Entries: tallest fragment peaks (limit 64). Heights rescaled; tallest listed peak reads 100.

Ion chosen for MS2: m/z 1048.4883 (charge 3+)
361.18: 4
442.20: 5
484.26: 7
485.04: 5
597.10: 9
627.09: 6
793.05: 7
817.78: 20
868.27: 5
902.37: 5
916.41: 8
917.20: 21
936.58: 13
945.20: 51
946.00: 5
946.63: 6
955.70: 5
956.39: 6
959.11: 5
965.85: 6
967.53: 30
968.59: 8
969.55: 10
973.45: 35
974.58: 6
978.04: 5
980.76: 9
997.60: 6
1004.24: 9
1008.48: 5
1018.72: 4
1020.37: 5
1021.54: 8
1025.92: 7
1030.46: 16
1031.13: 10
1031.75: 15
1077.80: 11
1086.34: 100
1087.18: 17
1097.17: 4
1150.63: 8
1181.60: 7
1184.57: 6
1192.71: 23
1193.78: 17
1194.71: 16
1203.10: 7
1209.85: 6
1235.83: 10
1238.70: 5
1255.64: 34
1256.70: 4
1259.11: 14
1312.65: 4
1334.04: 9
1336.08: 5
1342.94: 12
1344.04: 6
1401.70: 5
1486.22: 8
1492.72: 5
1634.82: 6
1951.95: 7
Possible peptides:
  ESNEPAESEPNAGPTPTNEPQPPVEAGELR | 90%
Elemental formula: C131H203N37O53; Calculated monoisotopic mass: 3142.4327 Da; Explained intensity: 59%; Bond coverage: 11 of 29; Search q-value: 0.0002; Species: Haloferax volcanii; Neutral mass: 3142.443 Da; Residues the ladder does not order: E1-E4, P5-S8, P10-N11, P16-E19, P20-Q21, P22-V24, E25-R30
What each peak is: 1086.34 y21^2, 945.20 y18^2, 973.45 b9, 1255.64 b12, 967.53 y9, 1192.71 y11, 817.78 y15^2, 1193.78 y11+i, 1342.94 y26^2, 1235.83 b24^2, 597.10 y11^2, 980.76 y19^2, 1334.04 y26-H2O^2 or y26-NH3^2, 916.41 y17^2, 968.59 y9+i, 1150.63 y22^2, 1951.95 b19, 484.26 y9^2, 974.58 b9+i, 1184.57 b11, 956.39 b9-NH3, 868.27 y16^2, 1492.72 b15-H2O, 442.20 b4-H2O, 1256.70 b12+i, 1312.65 b13

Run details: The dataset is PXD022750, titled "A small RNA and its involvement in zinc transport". Sample origin: Haloferax volcanii. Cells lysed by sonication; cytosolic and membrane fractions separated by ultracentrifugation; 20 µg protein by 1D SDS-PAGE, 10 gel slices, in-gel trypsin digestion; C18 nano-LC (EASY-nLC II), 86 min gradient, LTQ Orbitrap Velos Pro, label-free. Sample details: strain: H66; genotype: wild type; material: cells; extract: cytosolic fraction; medium: Hv-Ca medium with uracil; time: exponential phase (OD650 0.6-0.74). Proteins were cut into peptides with trypsin. How were the spectra acquired? On LTQ Orbitrap Velos, using CID. Fragment tolerance: 0.5 m/z.